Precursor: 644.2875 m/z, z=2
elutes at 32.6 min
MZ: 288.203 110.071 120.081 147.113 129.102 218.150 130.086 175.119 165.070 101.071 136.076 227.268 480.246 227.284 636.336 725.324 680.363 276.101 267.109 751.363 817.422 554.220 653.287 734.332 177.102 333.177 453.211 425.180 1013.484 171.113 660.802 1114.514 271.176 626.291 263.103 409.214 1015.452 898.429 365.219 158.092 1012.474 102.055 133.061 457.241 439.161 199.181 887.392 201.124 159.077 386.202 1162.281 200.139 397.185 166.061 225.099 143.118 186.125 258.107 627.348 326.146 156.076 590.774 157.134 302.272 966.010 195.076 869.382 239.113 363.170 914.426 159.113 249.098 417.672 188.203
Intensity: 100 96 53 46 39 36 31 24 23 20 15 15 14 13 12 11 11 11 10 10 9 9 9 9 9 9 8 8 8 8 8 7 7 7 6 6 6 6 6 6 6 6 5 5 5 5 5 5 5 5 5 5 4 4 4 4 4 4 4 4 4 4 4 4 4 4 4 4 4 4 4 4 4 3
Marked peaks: 147.113 -> y1 | 218.150 -> y2 | 333.177 -> y3 | 480.246 -> y4 | 636.336 -> y6 | 751.363 -> y7 | 898.429 -> y8 | 1012.474 -> y9 | 276.101 -> b2 | 129.102 -> y1-H2O | 130.086 -> y1-NH3 | 200.139 -> y2-H2O | 201.124 -> y2-NH3 | 734.332 -> y7-NH3 | 326.146 -> b3-CH4SO | 101.071 -> immonium Q | 120.081 -> immonium F
Candidates:
1. M[Oxidation]QNFDGVFDAK [0.99]
Chemical formula: C56H82N14O19S
Calculated mass: 1286.5601 Da
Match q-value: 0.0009
Order taken from the database: M1-Q2, G6-V7

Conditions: Proteolysis was carried out with trypsin. Peptide fragmentation: HCD.